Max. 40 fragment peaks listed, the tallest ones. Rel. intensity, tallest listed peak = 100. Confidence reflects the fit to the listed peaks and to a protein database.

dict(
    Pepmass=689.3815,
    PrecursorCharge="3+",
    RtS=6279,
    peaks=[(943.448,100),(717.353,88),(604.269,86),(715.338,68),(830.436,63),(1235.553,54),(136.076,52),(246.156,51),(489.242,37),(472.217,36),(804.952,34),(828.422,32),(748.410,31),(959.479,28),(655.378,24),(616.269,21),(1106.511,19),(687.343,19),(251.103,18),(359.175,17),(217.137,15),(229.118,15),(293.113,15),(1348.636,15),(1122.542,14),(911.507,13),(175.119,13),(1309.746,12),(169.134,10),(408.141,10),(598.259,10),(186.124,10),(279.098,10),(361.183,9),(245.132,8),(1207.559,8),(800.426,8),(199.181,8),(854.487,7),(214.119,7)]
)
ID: IMNVIGEPIDERGPIK[+56.0262]TK (speculative); alternatively IMNVIGEPIDERGPIKTK[+56.0262] (speculative)
The doubt is over which residue is modified.
Assignments for the leading candidate: y14²⁺ (804.952); y13²⁺ (748.410); y11²⁺ (655.378); b3 (359.175); a2 (217.137); y16²⁺ (911.507); y11 (1309.746); b2 (245.132); y15²⁺ (854.487)

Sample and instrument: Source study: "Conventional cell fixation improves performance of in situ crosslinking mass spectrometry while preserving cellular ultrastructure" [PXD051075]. The study's record names Escherichia coli and Homo sapiens. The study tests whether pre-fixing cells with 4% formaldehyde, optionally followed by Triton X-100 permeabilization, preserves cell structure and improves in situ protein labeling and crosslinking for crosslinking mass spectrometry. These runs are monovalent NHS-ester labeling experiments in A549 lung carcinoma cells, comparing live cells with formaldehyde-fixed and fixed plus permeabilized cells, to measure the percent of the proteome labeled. Experimental condition: strain: A549; material: cells; treatment: no fixation; dose: 1 mM labeling reagent; time: 30 min labeling; medium: Ham's F-12K with 10% FBS. The digest was prepared with trypsin. Instrument: Orbitrap Eclipse, HCD.